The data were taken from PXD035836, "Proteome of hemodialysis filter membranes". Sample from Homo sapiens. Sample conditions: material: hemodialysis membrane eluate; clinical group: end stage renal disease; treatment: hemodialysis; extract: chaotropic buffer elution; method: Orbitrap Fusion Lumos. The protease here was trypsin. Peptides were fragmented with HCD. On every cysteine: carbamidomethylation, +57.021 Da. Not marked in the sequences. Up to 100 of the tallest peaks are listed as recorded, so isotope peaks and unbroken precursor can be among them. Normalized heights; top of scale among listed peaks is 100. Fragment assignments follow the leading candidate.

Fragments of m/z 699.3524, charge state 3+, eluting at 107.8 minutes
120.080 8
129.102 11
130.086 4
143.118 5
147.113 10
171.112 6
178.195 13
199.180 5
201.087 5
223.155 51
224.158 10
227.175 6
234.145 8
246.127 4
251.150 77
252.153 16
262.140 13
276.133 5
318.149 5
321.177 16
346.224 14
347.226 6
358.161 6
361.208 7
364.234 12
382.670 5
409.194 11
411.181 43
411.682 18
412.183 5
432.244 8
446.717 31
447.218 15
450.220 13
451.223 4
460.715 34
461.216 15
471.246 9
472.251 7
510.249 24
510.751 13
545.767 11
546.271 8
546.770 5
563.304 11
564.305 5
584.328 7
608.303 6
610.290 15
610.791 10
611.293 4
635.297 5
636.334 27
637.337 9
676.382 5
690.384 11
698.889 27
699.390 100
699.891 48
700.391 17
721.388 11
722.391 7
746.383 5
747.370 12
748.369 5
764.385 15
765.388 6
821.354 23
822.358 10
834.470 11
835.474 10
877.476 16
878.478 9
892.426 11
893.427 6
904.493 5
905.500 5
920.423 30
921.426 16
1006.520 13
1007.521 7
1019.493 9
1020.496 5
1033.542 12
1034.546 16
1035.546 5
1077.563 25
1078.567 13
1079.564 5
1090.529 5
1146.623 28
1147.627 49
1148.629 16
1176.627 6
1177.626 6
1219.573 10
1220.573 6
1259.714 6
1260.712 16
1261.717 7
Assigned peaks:
b7²⁺	411.18
b8²⁺	460.72
b8	920.42
y6	636.33
y10	1077.56
b9²⁺	510.25
b7	821.35
b7²⁺ M+1	411.68
b8 M+1	921.43
y8	877.48
b8²⁺ M+1	461.22
b11²⁺	610.29
y9	1006.52
b9²⁺ M+1	510.75
y10 M+1	1078.57
y2	262.14
y7-NH3	747.37
b10²⁺	545.77
b3	409.19
y1-H2O	129.10
a8	892.43
y1	147.11
b11	1219.57
b11²⁺ M+1	610.79
b7 M+1	822.36
b9	1019.49
y6 M+1	637.34
y8 M+1	878.48
y4	432.24
b10²⁺ M+1	546.27
Imm-F	120.08
y9 M+1	1007.52
y3	361.21
y11	1176.63
int. VA	171.11
b11 M+1	1220.57
a8 M+1	893.43
y11 M+1	1177.63
b6²⁺	382.67
y7-NH3 M+1	748.37
int. VA-CO	143.12
y10 M+2	1079.56
int. AE	201.09
b9 M+1	1020.50
b10	1090.53
b10²⁺ M+2	546.77
y7-H2O	746.38
b5²⁺	318.15
int. GFA	276.13
b7²⁺ M+2	412.18
y1-NH3	130.09
b11²⁺ M+2	611.29
Proposed sequence: DRHPEEGVVAELQGFAVDK, 0.99
Modifications: none | Calculated mass: 2095.0334 Da | Error: +0.9 ppm | Matched intensity: 43% | Bonds covered: 13 of 18 | Protein: CKLF-like MARVEL transmembrane domain-containing protein 5 (CMTM5, Q96DZ9) | Residues: 9-27 | Taxon: Homo sapiens | Residues the ladder does not order: D1-H3, P4-E5, L12-Q13, G14-F15
Probable second peptide in the scan: HLIEDLIIESSK/2 at m/z 698.89, with y2 234.15, b2 251.15, y3 321.18, b3 364.23, y4 450.22, y5 563.30, b5 608.30, b6 721.39, b7 834.47, y9 1033.54, y10 1146.62, y11 1259.71